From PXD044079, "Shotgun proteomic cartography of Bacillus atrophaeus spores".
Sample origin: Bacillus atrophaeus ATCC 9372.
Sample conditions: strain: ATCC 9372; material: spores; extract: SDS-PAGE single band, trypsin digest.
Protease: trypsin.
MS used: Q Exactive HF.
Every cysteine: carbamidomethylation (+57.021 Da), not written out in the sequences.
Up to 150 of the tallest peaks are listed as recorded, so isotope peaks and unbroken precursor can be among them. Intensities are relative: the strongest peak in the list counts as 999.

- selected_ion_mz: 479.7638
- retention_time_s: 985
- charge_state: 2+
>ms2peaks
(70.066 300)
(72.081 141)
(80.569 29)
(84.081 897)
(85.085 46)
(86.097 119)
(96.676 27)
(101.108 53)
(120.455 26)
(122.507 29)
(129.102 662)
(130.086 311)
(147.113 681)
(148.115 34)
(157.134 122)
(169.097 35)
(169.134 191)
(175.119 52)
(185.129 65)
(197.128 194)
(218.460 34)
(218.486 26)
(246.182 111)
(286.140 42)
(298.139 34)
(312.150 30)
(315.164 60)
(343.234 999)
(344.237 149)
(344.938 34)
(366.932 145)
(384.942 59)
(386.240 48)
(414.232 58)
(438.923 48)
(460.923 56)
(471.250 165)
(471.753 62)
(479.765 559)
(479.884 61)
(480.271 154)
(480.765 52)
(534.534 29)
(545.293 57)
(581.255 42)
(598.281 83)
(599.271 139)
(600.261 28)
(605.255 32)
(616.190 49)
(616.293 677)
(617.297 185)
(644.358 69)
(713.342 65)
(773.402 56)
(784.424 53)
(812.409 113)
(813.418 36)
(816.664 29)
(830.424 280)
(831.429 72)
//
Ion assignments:
y1 147.113
y2 246.182
y3 343.234
y5 545.293
y6 644.358
y7 773.402
y8 830.424
b3 315.164
b4 414.232
b6 616.293
b7 713.342
b8 812.409
y1-H2O 129.102
y1-NH3 130.086
b2-NH3 169.097
b3-NH3 298.139
b6-H2O 598.281
b6-NH3 599.271
a1 101.108
a4 386.240
a8 784.424
p-NH3++ 471.250
p++ 479.765
int. PV-CO 169.134
int. PV 197.128
int. GEV 286.140
imm. P 70.066
imm. V 72.081
imm. K-NH3 84.081
imm. K-NH3 13C 85.085
y1 13C 148.115
y3 13C 344.237
p-NH3++ 13C 471.753
b6 13C 617.297
b8 13C 813.418
y8 13C 831.429
Sequence: KGEVSDPVK - very high, 99%
Chemical formula: C41H71N11O15
Theoretical neutral mass: 957.5131 Da
Error: -0.1 ppm
Organism: Bacillus atrophaeus
Order not shown by the fragments: S5-D6